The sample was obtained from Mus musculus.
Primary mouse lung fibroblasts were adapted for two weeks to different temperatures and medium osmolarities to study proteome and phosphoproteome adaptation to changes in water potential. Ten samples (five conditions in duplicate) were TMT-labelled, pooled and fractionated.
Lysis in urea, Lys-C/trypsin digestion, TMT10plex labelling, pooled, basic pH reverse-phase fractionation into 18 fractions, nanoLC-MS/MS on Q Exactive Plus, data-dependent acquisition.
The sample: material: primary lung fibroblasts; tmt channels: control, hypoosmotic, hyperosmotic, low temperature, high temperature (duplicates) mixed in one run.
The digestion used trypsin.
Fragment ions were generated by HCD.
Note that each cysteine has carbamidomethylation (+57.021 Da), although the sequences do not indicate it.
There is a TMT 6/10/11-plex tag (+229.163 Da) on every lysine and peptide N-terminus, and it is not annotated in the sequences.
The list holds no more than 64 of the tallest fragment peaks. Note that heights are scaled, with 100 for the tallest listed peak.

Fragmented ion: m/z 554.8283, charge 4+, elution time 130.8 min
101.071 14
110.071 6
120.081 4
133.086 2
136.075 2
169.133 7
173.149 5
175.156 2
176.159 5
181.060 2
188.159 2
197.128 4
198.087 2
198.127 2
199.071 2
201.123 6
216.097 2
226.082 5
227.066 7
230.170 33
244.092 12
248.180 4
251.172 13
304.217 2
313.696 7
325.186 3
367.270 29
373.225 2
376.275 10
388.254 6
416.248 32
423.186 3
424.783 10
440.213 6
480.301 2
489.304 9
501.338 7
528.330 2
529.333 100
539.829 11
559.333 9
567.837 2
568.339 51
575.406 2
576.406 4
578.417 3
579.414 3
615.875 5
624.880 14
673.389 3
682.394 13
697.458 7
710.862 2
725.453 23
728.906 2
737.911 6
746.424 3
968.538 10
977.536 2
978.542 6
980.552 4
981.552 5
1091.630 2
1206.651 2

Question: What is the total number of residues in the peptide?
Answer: A total of 13 residues.

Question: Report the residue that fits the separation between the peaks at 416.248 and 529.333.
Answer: The observed gap, 113.085, agrees with the residue mass of leucine or isoleucine (L/I), 113.084.

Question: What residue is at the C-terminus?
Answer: K, that is, lysine.

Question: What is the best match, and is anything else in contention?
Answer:
1. WLPVQDLGTEDKK 0.99

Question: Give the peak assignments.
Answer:
m/z 101.071: Q immonium
m/z 169.133: int. PV-CO
m/z 197.128: int. PV
m/z 216.097: int. QD-CO
m/z 230.170: cleaved tag
m/z 244.092: int. QD
m/z 325.186: int. PVQ
m/z 367.270: y(2)^2
m/z 376.275: y(1)
m/z 388.254: a(1)
m/z 416.248: b(1)
m/z 424.783: y(3)^2
m/z 440.213: int. PVQD
m/z 480.301: y(4)-H2O^2
m/z 489.304: y(4)^2
m/z 501.338: a(2)
m/z 529.333: b(2)
m/z 539.829: y(5)^2
m/z 559.333: y(6)-H2O^2
m/z 568.339: y(6)^2
m/z 615.875: y(7)-H2O^2
m/z 624.880: y(7)^2
m/z 673.389: y(8)-H2O^2
m/z 682.394: y(8)^2
m/z 697.458: a(4)
m/z 725.453: b(4)
m/z 737.911: y(9)-NH3^2
m/z 746.424: y(9)^2
m/z 968.538: b(6)

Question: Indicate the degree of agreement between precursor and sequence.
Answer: By calculation the m/z is 554.8278, which means an error of +0.9 ppm.